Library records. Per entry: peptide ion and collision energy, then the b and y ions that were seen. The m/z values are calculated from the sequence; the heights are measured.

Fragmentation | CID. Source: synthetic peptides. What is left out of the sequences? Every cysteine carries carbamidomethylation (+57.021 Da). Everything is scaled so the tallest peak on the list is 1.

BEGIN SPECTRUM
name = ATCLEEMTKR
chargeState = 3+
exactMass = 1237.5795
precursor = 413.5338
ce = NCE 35
#1 173.092 <0.11> b2
#2 175.119 <0.01> y1
#3 268.155 <0.04> y4++
#4 333.123 <0.08> b3
#5 397.197 <0.09> y6++
#6 404.262 <0.12> y3
#7 446.207 <0.01> b4
#8 453.739 <0.19> y7++
#9 532.741 <0.01> b9++
#10 533.755 <1.00> y8++
#11 575.249 <0.03> b5
#12 584.278 <0.18> y9++
END SPECTRUM

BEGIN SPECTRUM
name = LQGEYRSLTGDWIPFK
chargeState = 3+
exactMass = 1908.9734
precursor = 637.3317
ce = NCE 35
#1 242.150 <0.05> b2
#2 391.234 <0.04> y3
#3 474.251 <0.02> b8++
#4 482.250 <0.02> y8++
#5 524.775 <0.01> b9++
#6 610.799 <0.02> b11++
#7 660.359 <0.01> y11++
#8 690.397 <0.03> y5
#9 703.839 <0.02> b12++
#10 741.891 <0.07> y12++
#11 760.381 <0.02> b13++
#12 806.412 <0.02> y13++
#13 834.923 <1.00> y14++
#14 862.446 <0.04> y7
#15 898.952 <0.06> y15++
#16 947.495 <0.01> b8
#17 963.493 <0.05> y8
END SPECTRUM

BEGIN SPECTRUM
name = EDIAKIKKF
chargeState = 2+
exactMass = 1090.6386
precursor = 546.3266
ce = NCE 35
#1 166.086 <0.05> y1
#2 245.077 <0.08> b2
#3 294.181 <0.22> y2
#4 358.161 <0.05> b3
#5 367.750 <0.03> y6++
#6 399.740 <0.11> b7++
#7 422.276 <0.11> y3
#8 424.292 <0.41> y7++
#9 429.198 <0.05> b4
#10 463.787 <1.00> b8++
#11 481.805 <0.19> y8++
#12 535.360 <0.11> y4
#13 557.293 <0.05> b5
#14 663.455 <0.08> y5
#15 670.377 <0.16> b6
#16 734.492 <0.16> y6
#17 798.472 <0.16> b7
#18 847.576 <0.03> y7
#19 926.567 <0.08> b8
END SPECTRUM

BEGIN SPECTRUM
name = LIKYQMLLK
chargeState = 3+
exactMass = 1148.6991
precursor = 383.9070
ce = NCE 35
#1 147.113 <0.03> y1
#2 227.175 <0.09> b2
#3 252.664 <0.06> y4++
#4 260.197 <0.03> y2
#5 316.694 <0.02> y5++
#6 323.700 <0.05> b5++
#7 355.270 <0.04> b3
#8 373.281 <0.08> y3
#9 398.225 <0.01> y6++
#10 445.762 <0.04> b7++
#11 462.273 <1.00> y7++
#12 502.304 <0.04> b8++
#13 504.321 <0.06> y4
#14 518.815 <0.77> y8++
#15 777.433 <0.01> b6
#16 795.443 <0.05> y6
#17 890.517 <0.01> b7
END SPECTRUM

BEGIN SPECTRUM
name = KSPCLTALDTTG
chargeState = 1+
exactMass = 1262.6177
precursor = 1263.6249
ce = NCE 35
#1 506.246 <0.01> y5
#2 577.283 <0.02> y6
#3 586.302 <0.05> b5
#4 678.330 <0.02> y7
#5 687.349 <0.08> b6
#6 758.387 <0.14> b7
#7 791.415 <0.02> y8
#8 871.471 <0.41> b8
#9 951.445 <0.02> y9
#10 986.498 <1.00> b9
#11 1048.498 <0.54> y10
#12 1087.545 <0.31> b10
#13 1135.530 <0.11> y11
#14 1188.593 <0.51> b11
END SPECTRUM